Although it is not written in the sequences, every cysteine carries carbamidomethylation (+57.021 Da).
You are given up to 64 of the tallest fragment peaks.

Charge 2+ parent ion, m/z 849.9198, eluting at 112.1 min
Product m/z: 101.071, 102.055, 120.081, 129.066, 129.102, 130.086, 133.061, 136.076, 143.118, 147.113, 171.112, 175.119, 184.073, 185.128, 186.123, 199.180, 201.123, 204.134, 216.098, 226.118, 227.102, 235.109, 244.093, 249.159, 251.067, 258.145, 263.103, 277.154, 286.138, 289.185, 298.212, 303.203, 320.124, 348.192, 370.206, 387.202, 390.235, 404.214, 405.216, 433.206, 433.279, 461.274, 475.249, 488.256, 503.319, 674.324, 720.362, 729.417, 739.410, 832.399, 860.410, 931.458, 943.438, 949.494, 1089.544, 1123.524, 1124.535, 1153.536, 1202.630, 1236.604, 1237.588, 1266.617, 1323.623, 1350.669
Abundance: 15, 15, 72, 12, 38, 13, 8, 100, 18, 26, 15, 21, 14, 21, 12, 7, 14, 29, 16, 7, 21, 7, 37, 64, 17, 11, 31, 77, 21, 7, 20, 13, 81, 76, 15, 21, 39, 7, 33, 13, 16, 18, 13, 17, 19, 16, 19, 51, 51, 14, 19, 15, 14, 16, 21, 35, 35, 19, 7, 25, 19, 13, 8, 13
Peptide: FDGILGM(ox)GYPEISVGK
Est. probability: 0.99
PTMs: oxidation on M7
Elemental formula: C77H119N17O24S
Theoretical neutral mass: 1697.8335 Da
Matched intensity: 42%
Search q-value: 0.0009
Source protein: Uncharacterized protein (D9Q98_001394, A0A9D4U009)
Location: 181-196
Observed mass: 1697.825 Da
Identified fragments:
m/z 102.055: immonium E
m/z 120.081: immonium F
m/z 129.102: y1-H2O
m/z 130.086: y1-NH3
m/z 136.076: immonium Y
m/z 147.113: y1
m/z 186.123: y2-H2O
m/z 204.134: y2
m/z 235.109: a2
m/z 263.103: b2
m/z 286.138: internal DGI
m/z 303.203: y3
m/z 320.124: b3
m/z 390.235: y4
m/z 405.216: a4
m/z 433.206: b4
m/z 475.249: y9²⁺
m/z 503.319: y5
m/z 729.417: y7
m/z 949.494: y9
m/z 1153.536: y11
Probable co-eluting peptide: DQESTGFAWWAGNAR (2+), giving y1 175.119, b2 244.093, y5 488.256, y7 860.410, y8 931.458, y12 1323.623

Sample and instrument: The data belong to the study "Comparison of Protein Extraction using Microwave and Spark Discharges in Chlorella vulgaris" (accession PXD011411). Taxon: Chlorella vulgaris. Enzymatic digestion was performed using trypsin. Fragmentation by HCD; spectra measured on Q Exactive.